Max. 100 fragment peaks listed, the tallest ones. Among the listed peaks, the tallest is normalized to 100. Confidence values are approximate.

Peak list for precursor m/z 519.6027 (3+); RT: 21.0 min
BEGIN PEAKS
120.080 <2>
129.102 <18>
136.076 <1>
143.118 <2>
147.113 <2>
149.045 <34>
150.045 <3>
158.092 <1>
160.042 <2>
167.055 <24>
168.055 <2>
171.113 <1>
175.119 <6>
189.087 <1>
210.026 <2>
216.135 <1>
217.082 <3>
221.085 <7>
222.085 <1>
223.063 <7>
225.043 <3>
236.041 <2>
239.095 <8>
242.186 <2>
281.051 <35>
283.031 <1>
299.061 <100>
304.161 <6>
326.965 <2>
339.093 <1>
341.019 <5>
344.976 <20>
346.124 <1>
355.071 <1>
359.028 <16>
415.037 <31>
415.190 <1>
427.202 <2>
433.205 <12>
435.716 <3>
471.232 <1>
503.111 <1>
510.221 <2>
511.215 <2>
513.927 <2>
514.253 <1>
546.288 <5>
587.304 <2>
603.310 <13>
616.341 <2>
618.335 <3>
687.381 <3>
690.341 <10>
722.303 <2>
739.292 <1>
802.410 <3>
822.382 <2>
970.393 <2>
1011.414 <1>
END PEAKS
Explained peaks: 175.119: y1+, 618.335: b5+, 687.381: y6+, 802.410: y7+, 435.716: b7++, 513.927: prec-NH3+++, 427.202: b7-NH3++, 616.341: y5+, 136.076: Imm-Y, 158.092: y1-NH3+, 471.232: b8++
Possible identities:
- RIYANHDAAEQLR (confidence 0.80)
- something else (confidence 0.20)
Measured neutral mass: 1555.786 Da

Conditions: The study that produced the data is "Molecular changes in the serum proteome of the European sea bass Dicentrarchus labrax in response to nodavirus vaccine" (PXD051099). The material is from Dicentrarchus labrax. The digest was prepared with trypsin. These spectra were measured on Orbitrap Exploris 480.